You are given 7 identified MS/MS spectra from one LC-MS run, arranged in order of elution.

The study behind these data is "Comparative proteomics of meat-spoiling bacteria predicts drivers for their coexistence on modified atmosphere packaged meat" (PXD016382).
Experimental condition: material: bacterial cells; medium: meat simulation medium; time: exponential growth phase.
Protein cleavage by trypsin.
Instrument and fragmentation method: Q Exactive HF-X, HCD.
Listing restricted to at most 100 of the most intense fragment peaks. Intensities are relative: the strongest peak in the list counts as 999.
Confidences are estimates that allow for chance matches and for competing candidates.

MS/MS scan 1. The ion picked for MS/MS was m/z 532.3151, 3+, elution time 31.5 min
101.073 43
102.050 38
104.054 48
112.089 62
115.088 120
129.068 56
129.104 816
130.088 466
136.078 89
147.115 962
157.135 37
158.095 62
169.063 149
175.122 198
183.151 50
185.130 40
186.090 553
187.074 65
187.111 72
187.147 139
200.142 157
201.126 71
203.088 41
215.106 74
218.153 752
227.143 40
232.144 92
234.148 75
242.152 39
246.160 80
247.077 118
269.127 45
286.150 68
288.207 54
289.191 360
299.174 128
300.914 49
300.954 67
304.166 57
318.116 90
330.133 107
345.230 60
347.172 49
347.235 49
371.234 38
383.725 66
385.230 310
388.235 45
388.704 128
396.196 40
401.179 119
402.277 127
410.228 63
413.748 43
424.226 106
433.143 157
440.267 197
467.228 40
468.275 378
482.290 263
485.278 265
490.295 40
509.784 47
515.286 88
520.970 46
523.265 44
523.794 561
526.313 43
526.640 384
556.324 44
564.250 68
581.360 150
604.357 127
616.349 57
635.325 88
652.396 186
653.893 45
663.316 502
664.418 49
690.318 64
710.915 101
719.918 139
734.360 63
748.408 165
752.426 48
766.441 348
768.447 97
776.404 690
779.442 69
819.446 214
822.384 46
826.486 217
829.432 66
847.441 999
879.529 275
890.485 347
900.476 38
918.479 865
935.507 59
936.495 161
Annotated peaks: 175.122 (y1) | 388.235 (y3) | 616.349 (y5) | 826.486 (y7) | 413.748 (y7(2+)) | 719.918 (y14(2+)) | 556.324 (b6) | 385.230 (b8(2+)) | 490.295 (b10(2+)) | 604.357 (b12(2+)) | 653.893 (b13(2+)) | 710.915 (b14(2+)) | 158.095 (y1-17) | 752.426 (b8-17) | 526.313 (p-18(3+)) | 526.640 (p-17(3+)) | 112.089 (immonium R-17)
Suggested sequence: RLASGAGRPIVEVNR
Confidence: 0.90
Alternative assignments: nothing close
PTMs: none
Calculated monoisotopic mass: 1593.9063 Da
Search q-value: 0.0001
Protein: Signal recognition particle protein (ffh, A0AB35FXU4)
Order not fixed by the main ion series: L2-A6, G7-R8, P9-I10, V11-E12
Likely also present: ERDYVLAAK [z=2] - 147.115 (y1) | 218.153 (y2) | 289.191 (y3) | 401.179 (b3) | 402.277 (y4) | 564.250 (b4) | 663.316 (b5) | 776.404 (b6) | 779.442 (y7) | 847.441 (b7) | 918.479 (b8)

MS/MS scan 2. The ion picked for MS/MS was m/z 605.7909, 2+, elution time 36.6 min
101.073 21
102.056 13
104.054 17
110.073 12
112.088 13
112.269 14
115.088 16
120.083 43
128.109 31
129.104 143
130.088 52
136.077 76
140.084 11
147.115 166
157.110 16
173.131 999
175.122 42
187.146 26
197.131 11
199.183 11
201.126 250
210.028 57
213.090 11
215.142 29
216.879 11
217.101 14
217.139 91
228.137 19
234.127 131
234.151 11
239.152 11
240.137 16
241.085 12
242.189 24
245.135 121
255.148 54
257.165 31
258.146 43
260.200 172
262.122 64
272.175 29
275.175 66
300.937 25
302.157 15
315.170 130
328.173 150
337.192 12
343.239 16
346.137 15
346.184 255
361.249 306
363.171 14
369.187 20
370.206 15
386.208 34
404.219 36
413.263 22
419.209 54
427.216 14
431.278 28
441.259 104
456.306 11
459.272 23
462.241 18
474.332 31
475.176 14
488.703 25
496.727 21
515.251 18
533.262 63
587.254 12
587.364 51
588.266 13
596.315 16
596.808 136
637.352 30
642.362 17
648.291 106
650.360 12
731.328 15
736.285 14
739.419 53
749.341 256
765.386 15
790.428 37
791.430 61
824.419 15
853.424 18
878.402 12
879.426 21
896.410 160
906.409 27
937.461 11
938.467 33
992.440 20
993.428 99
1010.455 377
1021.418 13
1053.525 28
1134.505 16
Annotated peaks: 147.115 (y1) | 275.175 (y2) | 404.219 (y3) | 533.262 (y4) | 648.291 (y5) | 749.341 (y6) | 896.410 (y7) | 1010.455 (y8) | 201.126 (b2) | 315.170 (b3) | 462.241 (b4) | 129.104 (y1-18) | 130.088 (y1-17) | 257.165 (y2-18) | 258.146 (y2-17) | 386.208 (y3-18) | 515.251 (y4-18) | 731.328 (y6-18) | 878.402 (y7-18) | 992.440 (y8-18) | 993.428 (y8-17) | 496.727 (y8-18(2+)) | 173.131 (a2) | 228.137 (int IN) | 234.127 (int NF-28) | 262.122 (int NF) | 363.171 (int NFT) | 475.176 (int TDEE) | 101.073 (immonium Q) | 102.056 (immonium E) | 120.083 (immonium F)
Suggested sequence: SINFTDEEQK
Confidence: 0.99
Alternative assignments: nothing close
PTMs: none
Calculated monoisotopic mass: 1209.5513 Da
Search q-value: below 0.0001
Protein: Ribosome-binding ATPase YchF (ychF, A0AB35FXW4)
Order not fixed by the main ion series: S1-I2

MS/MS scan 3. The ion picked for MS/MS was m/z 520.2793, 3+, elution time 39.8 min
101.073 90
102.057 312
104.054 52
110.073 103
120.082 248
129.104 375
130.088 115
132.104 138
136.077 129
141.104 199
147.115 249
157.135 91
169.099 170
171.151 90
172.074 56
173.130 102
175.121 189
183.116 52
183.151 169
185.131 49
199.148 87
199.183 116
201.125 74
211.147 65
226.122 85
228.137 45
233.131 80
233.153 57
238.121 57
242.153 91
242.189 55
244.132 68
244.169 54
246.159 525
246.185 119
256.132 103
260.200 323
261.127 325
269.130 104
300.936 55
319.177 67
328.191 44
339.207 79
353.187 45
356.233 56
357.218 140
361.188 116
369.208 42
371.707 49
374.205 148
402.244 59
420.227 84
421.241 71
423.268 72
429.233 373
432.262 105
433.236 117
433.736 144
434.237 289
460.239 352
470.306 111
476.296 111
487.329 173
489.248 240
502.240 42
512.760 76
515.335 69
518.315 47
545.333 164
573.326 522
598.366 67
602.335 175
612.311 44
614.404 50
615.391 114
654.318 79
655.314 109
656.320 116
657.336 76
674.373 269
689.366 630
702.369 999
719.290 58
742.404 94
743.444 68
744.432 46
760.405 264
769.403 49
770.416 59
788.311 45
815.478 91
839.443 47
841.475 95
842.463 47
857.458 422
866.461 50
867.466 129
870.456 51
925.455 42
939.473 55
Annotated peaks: 175.121 (y1) | 246.159 (y2) | 361.188 (y3) | 489.248 (y4) | 602.335 (y5) | 689.366 (y6) | 760.405 (y7) | 857.458 (y8) | 429.233 (y8(2+)) | 460.239 (b4) | 573.326 (b5) | 702.369 (b6) | 870.456 (b8) | 657.336 (b12(2+)) | 839.443 (y8-18) | 420.227 (y8-18(2+)) | 545.333 (a5) | 674.373 (a6) | 842.463 (a8) | 238.121 (int PAS-18) | 256.132 (int PAS) | 612.311 (int PASLQD) | 101.073 (immonium Q) | 102.057 (immonium E) | 104.054 (immonium M)
Suggested sequence: RMTALEPASLQDAR
Confidence: 0.99
Alternative assignments: nothing close
PTMs: none
Calculated monoisotopic mass: 1557.7933 Da
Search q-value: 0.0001
Order not fixed by the main ion series: R1-A4

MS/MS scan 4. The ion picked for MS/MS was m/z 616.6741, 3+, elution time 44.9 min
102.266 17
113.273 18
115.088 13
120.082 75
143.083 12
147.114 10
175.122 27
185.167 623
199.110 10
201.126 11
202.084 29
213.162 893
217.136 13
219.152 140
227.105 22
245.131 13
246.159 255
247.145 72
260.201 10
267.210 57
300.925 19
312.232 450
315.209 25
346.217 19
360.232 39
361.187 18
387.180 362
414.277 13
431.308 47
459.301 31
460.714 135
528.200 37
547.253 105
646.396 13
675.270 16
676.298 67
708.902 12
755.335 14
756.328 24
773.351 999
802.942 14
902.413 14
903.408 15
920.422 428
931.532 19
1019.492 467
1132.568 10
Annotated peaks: 147.114 (y1) | 260.201 (y2) | 708.902 (y12(2+)) | 802.942 (y14(2+)) | 143.083 (b2) | 115.088 (a2)
Suggested sequence: AATSTLADHHVEIEILK
Confidence: 0.90
Alternative assignments: nothing close
PTMs: none
Calculated monoisotopic mass: 1846.9789 Da
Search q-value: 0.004
Order not fixed by the main ion series: S4-T5, L6-I15

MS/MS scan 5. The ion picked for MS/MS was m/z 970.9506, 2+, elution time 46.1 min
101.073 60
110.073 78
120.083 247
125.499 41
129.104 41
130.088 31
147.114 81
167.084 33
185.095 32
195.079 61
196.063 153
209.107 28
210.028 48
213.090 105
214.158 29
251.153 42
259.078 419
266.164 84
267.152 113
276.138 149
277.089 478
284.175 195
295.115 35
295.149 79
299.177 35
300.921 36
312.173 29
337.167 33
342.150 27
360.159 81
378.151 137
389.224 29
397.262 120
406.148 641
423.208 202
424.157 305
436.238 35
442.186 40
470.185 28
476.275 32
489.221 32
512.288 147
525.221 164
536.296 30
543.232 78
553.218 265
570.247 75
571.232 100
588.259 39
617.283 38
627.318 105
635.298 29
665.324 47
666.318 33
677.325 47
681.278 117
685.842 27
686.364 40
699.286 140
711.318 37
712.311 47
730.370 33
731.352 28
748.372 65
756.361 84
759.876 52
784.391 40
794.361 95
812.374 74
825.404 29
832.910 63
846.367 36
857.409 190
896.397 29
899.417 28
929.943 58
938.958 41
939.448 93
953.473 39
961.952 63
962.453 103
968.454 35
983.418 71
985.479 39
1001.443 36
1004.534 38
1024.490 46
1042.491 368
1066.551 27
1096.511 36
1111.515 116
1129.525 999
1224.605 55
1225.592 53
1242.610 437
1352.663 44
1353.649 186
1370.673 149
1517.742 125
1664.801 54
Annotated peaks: 147.114 (y1) | 284.175 (y2) | 397.262 (y3) | 512.288 (y4) | 627.318 (y5) | 756.361 (y6) | 857.409 (y7) | 985.479 (y8) | 1042.491 (y9) | 1129.525 (y10) | 1242.610 (y11) | 1370.673 (y12) | 685.842 (y12(2+)) | 1517.742 (y13) | 1664.801 (y14) | 832.910 (y14(2+)) | 277.089 (b2) | 424.157 (b3) | 571.232 (b4) | 699.286 (b5) | 812.374 (b6) | 129.104 (y1-18) | 130.088 (y1-17) | 266.164 (y2-18) | 267.152 (y2-17) | 1024.490 (y9-18) | 1111.515 (y10-18) | 1224.605 (y11-18) | 1225.592 (y11-17) | 1352.663 (y12-18) | 1353.649 (y12-17) | 677.325 (y12-17(2+)) | 213.090 (b2-64) | 259.078 (b2-18) | 360.159 (b3-64) | 406.148 (b3-18) | 553.218 (b4-18) | 681.278 (b5-18) | 748.372 (b6-64) | 794.361 (b6-18) | 543.232 (a4) | 961.952 (p-18(2+)) | 251.153 (int LH) | 276.138 (int FQ) | 295.115 (int M[+15.9949]F) | 295.149 (int FF) | 389.224 (int FQI) | 423.208 (int FFQ) | 442.186 (int M[+15.9949]FF) | 536.296 (int FFQI) | 570.247 (int M[+15.9949]FFQ) | 101.073 (immonium Q) | 110.073 (immonium H) | 120.083 (immonium F) | 962.453 (p-18(2+) iso1)
Suggested sequence: EM[+15.9949]FFQISGQTEDDLHK
Confidence: 0.99
Alternative assignments: nothing close
PTMs: oxidation on M2
Calculated monoisotopic mass: 1939.8622 Da
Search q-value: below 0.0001
Order not fixed by the main ion series: E1-M2

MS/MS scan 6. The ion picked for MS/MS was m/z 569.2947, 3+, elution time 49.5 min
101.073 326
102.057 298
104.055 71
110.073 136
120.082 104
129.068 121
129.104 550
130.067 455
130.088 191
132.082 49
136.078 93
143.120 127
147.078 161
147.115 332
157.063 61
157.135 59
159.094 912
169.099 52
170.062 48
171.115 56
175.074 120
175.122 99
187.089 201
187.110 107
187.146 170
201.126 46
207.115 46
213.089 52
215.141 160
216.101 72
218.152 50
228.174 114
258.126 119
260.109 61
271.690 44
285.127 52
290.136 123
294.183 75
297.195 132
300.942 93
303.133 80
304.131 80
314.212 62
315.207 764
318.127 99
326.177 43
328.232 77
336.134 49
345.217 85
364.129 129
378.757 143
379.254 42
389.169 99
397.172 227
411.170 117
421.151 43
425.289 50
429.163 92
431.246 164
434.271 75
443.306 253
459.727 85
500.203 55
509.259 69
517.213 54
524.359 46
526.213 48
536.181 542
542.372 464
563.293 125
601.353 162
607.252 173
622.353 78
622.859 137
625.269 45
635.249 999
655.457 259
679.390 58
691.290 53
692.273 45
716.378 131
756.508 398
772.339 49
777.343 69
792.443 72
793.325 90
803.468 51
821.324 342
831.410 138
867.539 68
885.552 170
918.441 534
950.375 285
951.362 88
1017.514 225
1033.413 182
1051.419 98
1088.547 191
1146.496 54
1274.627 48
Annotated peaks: 147.115 (y1) | 218.152 (y2) | 315.207 (y3) | 443.306 (y4) | 542.372 (y5) | 271.690 (y5(2+)) | 655.457 (y6) | 328.232 (y6(2+)) | 756.508 (y7) | 378.757 (y7(2+)) | 885.552 (y8) | 364.129 (b3) | 421.151 (b4) | 536.181 (b5) | 635.249 (b6) | 318.127 (b6(2+)) | 821.324 (b7) | 411.170 (b7(2+)) | 950.375 (b8) | 1051.419 (b9) | 526.213 (b9(2+)) | 129.104 (y1-18) | 130.088 (y1-17) | 201.126 (y2-17) | 297.195 (y3-18) | 425.289 (y4-18) | 867.539 (y8-18) | 434.271 (y8-18(2+)) | 1033.413 (b9-18) | 517.213 (b9-18(2+)) | 1146.496 (b10-18) | 336.134 (a3) | 607.252 (a6) | 563.293 (p-18(3+)) | 169.099 (int PA) | 187.146 (int TL-28) | 215.141 (int TL) | 228.174 (int VK) | 314.212 (int TLV) | 101.073 (immonium Q) | 102.057 (immonium E) | 110.073 (immonium H) | 159.094 (immonium W)
Suggested sequence: [-17.0265]-QDHGDVWETLVKPAK
Confidence: 0.99
Alternative assignments: nothing close
PTMs: cyclisation to pyroglutamate on the N-terminus
Calculated monoisotopic mass: 1704.8471 Da
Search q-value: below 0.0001
Order not fixed by the main ion series: Q1-H3
Likely also present: SSQMWAVSDDGIHFK [z=3] - 175.074 (b2) | 294.183 (y2) | 303.133 (b3) | 431.246 (y3) | 601.353 (y5) | 691.290 (b6) | 716.378 (y6) | 831.410 (y7) | 918.441 (y8) | 1017.514 (y9) | 1088.547 (y10) | 1274.627 (y11)

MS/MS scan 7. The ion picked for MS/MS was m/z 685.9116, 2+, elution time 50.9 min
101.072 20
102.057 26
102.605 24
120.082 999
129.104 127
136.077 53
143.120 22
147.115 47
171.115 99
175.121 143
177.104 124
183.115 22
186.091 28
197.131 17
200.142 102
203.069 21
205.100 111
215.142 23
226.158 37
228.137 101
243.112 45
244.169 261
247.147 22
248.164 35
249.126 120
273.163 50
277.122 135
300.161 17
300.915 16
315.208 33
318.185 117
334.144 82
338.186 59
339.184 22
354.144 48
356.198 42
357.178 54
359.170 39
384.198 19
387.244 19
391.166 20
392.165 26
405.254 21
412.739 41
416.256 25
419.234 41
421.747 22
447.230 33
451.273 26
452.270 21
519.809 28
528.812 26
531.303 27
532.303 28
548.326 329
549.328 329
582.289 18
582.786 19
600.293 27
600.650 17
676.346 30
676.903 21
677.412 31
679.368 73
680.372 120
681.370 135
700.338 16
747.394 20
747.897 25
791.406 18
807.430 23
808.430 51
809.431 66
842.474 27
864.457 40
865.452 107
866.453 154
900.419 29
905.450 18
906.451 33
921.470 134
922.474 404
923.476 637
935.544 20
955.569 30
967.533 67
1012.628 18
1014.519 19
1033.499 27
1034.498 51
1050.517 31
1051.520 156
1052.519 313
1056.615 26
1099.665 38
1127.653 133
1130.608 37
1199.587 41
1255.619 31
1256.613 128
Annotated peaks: 147.115 (y1) | 244.169 (y2) | 315.208 (y3) | 416.256 (y4) | 359.170 (b3) | 842.474 (b8) | 421.747 (b8(2+)) | 955.569 (b9) | 1056.615 (b10) | 528.812 (b10(2+)) | 1127.653 (b11) | 129.104 (y1-18) | 226.158 (y2-18) | 412.739 (b8-18(2+)) | 519.809 (b10-18(2+)) | 1099.665 (a11) | 676.903 (p-18(2+))
Suggested sequence: RSDGILTVLTAPK
Confidence: 0.90
Alternative assignments: nothing close
PTMs: none
Calculated monoisotopic mass: 1369.7929 Da
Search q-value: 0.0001
Order not fixed by the main ion series: R1-D3, G4-V8
Likely also present: LGFEGGQMPLYR [z=2] - 171.115 (b2) | 175.121 (y1) | 318.185 (b3) | 338.186 (y2) | 447.230 (b4) | 451.273 (y3) | 548.326 (y4) | 679.368 (y5) | 807.430 (y6) | 921.470 (y8) | 1050.517 (y9)